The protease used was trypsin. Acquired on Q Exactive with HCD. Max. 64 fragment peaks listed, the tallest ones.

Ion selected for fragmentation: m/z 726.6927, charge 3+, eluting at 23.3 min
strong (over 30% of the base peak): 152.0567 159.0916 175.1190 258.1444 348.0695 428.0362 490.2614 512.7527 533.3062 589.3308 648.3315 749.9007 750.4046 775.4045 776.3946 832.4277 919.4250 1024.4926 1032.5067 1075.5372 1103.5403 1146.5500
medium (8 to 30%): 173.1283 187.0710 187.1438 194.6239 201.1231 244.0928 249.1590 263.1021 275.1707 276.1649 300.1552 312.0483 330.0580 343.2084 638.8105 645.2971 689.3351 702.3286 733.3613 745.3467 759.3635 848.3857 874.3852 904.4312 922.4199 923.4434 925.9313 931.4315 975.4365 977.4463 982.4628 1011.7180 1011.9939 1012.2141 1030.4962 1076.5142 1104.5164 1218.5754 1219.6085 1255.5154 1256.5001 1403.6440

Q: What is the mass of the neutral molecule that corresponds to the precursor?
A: Multiplying (m/z − 1.00728) by 3 gives a neutral mass of 2177.056 Da.

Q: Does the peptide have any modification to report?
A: Negative.

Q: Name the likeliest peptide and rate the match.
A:
  ADLDRYNALADQGWVSQQK [very high]

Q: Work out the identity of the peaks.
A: {"imm(W)": 159.09, "b2+": 187.07, "y2-NH3+": 258.14, "y2+": 275.17, "b3+": 300.16, "y4+": 490.26, "y5+": 589.33, "b13++": 702.33, "y6+": 775.40, "y7+": 832.43, "b7+": 848.39, "b8+": 919.43, "y16-NH3++": 931.43, "b9+": 1032.51, "b10+": 1103.54, "y10+": 1146.55, "b11+": 1218.58, "b13+": 1403.64}

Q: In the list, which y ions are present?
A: y2, y4, y5, y6, y7 and y10.